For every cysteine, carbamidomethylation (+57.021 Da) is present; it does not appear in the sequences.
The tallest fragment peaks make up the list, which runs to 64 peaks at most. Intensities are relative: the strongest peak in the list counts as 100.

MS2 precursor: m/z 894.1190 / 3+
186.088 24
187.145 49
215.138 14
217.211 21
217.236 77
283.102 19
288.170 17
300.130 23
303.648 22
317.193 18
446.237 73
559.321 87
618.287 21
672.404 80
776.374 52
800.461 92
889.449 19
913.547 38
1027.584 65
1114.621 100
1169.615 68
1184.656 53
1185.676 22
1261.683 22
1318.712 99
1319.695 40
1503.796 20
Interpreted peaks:
317.19: y3
446.24: y4
559.32: y5
672.40: y6
800.46: y7
913.55: y8
1027.58: y9
1114.62: y10
1261.68: y11
1318.71: y12
186.09: b2
300.13: b3
283.10: b3-NH3
618.29: PSTAFN internal
Likeliest peptide: QGNPSTAFNLGSSTGFSNLQILEAAR (prob. 0.90)
Molecular formula: C115H182N34O40
Calculated monoisotopic mass: 2679.3253 Da
Share of listed intensity explained: 62%
Organism: Streptococcus mutans
Measured neutral mass: 2679.335 Da
Order not shown by the fragments: Q1-G2, P4-T14, A24-R26

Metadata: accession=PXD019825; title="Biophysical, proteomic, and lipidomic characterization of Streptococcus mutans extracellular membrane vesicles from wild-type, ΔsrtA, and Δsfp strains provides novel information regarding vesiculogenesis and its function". Source species: Streptococcus mutans serotype C. Sample conditions: material: cytoplasmic membrane; medium: Terleckyj defined medium; genotype: sfp deletion. Cleaved with trypsin. The instrument in this experiment was Q Exactive HF.